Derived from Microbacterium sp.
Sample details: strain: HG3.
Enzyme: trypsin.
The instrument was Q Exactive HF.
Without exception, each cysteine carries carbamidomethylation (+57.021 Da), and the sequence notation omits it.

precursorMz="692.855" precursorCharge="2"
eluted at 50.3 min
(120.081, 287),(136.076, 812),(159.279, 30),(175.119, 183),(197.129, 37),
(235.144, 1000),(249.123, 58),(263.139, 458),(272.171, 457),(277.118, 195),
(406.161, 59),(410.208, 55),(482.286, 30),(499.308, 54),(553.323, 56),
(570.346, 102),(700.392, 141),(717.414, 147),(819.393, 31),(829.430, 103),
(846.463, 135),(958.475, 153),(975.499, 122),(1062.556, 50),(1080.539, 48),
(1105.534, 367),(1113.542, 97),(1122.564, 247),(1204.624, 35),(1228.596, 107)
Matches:
  YVFEEFAARPR | confident
Elemental formula: C65H93N17O17; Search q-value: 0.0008; Neutral mass: 1383.695 Da; Stretches of unproven order: Y1-V2, A8-R9
Identified fragments: 175.119 y1 | 272.171 y2 | 499.308 y4 | 570.346 y5 | 717.414 y6 | 846.463 y7 | 975.499 y8 | 1122.564 y9 | 263.139 b2 | 410.208 b3 | 1113.542 b9 | 482.286 y4-NH3 | 553.323 y5-NH3 | 700.392 y6-NH3 | 829.430 y7-NH3 | 958.475 y8-NH3 | 1105.534 y9-NH3 | 1204.624 y10-NH3 | 235.144 a2 | 249.123 int. FE-CO | 277.118 int. FE | 406.161 int. FEE | 120.081 F immonium | 136.076 Y immonium